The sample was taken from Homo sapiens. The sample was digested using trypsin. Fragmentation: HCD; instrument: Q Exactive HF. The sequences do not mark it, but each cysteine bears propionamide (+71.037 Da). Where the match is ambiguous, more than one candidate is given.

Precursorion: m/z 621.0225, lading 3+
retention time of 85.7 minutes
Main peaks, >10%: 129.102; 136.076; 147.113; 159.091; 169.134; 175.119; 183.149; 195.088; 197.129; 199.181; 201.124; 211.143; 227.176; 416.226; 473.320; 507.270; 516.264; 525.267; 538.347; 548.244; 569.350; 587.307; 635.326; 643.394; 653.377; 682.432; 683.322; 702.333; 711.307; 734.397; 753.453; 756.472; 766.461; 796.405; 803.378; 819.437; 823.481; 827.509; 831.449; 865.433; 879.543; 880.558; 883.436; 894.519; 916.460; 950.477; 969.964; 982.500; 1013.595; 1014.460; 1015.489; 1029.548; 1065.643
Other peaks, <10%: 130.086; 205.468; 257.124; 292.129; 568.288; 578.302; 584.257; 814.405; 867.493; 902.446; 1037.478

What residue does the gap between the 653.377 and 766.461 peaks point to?
Here the gap is 113.084, a match for leucine or isoleucine (L/I) with its residue mass of 113.084.

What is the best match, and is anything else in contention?
GHQGFGVLSVILANHAIK (confidence 0.99)

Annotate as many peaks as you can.
129.102	y1-18
130.086	y1-17
147.113	y1
195.088	b2
584.257	b6
653.377	y6
683.322	b7
766.461	y7
796.405	b8
865.433	b9-18
879.543	y8
883.436	b9
982.500	b10
1065.643	y10

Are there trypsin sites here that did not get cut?
Missed cleavages: none.